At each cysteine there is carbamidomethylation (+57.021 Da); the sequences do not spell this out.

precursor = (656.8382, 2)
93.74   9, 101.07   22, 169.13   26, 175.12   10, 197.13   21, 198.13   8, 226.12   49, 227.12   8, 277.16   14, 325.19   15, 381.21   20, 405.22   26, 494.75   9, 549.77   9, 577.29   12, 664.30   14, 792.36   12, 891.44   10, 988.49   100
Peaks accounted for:
m/z 175.12: y1 +R
m/z 405.22: y3 +MV
m/z 664.30: y6 +SGD
m/z 792.36: y7 +Q
m/z 891.44: y8 +V
m/z 988.49: y9 +P
m/z 494.75: y9^2
m/z 197.13: b2 +VP
m/z 325.19: b3 +Q
m/z 549.77: y10-H2O^2
m/z 169.13: a2
m/z 226.12: internal PQ
m/z 101.07: immonium Q
Proposed sequence: VPQPVQSGDMVR (0.95)
Mods: none | Monoisotopic mass: 1311.6605 Da | Error: +1.0 ppm | Matched intensity: 82% | Protein's organism: Streptococcus pneumoniae | Measured neutral mass: 1311.662 Da

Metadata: Species in the dataset: Streptococcus pneumoniae TIGR4 and Streptococcus pneumoniae D39. Experimental condition: strain: D39; genotype: wild type; material: cell lysate; extract: size-exclusion fractions 4-5, >10 kDa, SDS-PAGE band. Protease: trypsin. Spectra from Q Exactive HF.